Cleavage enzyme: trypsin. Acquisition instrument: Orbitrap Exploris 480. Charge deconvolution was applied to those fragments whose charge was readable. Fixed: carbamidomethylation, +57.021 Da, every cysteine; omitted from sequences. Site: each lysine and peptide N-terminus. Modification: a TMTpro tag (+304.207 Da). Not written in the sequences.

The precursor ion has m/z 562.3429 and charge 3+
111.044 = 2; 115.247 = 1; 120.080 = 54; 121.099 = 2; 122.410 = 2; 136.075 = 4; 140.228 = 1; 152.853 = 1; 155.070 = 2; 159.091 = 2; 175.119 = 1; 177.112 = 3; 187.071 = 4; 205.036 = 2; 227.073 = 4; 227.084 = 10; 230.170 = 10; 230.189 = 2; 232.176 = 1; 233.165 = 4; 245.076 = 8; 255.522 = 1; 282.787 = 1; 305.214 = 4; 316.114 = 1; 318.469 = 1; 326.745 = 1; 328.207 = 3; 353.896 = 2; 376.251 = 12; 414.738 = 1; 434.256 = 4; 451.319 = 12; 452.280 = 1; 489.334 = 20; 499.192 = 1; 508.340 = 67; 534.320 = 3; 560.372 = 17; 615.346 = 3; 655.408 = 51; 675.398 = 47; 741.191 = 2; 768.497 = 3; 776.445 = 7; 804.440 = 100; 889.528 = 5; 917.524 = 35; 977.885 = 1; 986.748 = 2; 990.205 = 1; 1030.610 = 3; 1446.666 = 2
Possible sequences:
1. ALADELLFGK (prob. 99%)
Modifications: only the fixed ones; Monoisotopic mass: 1684.0057 Da; Precursor error: +0.7 ppm; Matched intensity: 84%; Bond coverage: 9 of 9; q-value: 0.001; Precursor neutral mass: 1684.007 Da
Peak labels:
ion	m/z
Imm-F	120.080
internal-AD	187.071
internal-DE	245.076
tag ion	305.214
internal-ADE	316.114
y3²⁺	328.207
b1	376.251
y1	451.319
b2	489.334
y2	508.340
b3	560.372
y3	655.408
b4	675.398
y4	768.497
a5	776.445
b5	804.440
a6	889.528
b6	917.524
b7	1030.610